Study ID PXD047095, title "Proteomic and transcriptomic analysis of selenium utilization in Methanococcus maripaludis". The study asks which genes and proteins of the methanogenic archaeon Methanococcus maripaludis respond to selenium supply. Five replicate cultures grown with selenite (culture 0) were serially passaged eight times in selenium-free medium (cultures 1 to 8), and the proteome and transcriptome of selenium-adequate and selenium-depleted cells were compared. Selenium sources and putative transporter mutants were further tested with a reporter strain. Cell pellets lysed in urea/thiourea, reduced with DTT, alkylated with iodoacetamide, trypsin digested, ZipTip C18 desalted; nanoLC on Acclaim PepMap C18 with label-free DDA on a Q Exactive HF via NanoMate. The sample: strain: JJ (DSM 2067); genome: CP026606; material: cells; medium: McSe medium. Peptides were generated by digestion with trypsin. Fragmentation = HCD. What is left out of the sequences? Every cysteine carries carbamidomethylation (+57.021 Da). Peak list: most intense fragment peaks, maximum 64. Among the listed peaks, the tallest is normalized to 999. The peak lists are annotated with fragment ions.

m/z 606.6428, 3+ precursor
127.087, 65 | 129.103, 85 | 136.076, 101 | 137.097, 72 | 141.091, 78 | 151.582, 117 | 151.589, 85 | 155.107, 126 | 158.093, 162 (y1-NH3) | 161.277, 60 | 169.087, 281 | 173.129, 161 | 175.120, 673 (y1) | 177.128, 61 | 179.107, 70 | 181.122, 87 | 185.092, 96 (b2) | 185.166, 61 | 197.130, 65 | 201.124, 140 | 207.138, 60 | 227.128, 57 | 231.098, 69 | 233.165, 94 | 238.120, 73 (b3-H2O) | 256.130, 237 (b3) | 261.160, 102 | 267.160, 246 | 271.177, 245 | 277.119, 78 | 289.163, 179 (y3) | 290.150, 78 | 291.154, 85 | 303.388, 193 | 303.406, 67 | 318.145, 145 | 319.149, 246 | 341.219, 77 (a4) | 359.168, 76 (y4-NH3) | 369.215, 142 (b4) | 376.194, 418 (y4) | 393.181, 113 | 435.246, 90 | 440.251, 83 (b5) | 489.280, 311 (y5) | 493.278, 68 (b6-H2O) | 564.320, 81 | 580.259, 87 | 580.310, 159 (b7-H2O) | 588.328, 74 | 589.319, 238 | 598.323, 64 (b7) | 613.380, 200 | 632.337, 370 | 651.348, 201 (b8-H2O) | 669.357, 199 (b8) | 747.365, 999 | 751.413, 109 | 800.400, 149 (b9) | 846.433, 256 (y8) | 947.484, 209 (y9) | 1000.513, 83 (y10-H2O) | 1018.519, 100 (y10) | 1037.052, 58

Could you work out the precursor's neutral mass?
A neutral mass of 1816.907 Da follows from (m/z − 1.00728) × 3.

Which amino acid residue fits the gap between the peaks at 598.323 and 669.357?
Observed difference: 71.034. Matching residue: alanine (A). Residue mass: 71.037.

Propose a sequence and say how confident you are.
SPAIAASAMATLDELSGGR
Assignment confidence: near certain, 99%